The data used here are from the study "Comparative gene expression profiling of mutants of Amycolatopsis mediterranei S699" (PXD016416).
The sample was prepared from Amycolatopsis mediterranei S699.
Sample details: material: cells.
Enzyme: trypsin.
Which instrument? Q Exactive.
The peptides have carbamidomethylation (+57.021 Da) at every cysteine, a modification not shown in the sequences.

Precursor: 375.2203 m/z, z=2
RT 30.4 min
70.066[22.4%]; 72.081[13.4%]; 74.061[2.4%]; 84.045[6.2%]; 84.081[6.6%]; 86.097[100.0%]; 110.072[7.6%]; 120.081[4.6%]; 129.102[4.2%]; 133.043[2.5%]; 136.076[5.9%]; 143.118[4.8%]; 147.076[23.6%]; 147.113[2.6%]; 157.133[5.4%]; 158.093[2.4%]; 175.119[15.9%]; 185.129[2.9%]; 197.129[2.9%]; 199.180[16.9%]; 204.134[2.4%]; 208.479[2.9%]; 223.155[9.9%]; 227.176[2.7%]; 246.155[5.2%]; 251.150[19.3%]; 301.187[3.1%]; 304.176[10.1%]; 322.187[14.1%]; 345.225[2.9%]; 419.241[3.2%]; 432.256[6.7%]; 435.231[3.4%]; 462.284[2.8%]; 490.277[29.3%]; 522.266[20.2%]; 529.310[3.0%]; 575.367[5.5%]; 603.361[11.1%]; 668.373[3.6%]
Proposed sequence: HIAPALAG
Confidence: 0.95
Modified residues: none
Precursor mass error: +3.8 ppm
Cleavages seen: 5 of 7
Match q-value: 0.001
Protein's organism: Amycolatopsis mediterranei
Precursor neutral mass: 748.426 Da
What each peak is:
imm(L/I) 86.097
b5 490.277
y2 147.076
imm(P) 70.066
b2 251.150
b3 322.187
b6 603.361
b3-18 304.176
a2 223.155
imm(H) 110.072
a6 575.367
internal IA-28 157.133
b4 419.241
internal IA 185.129
a5 462.284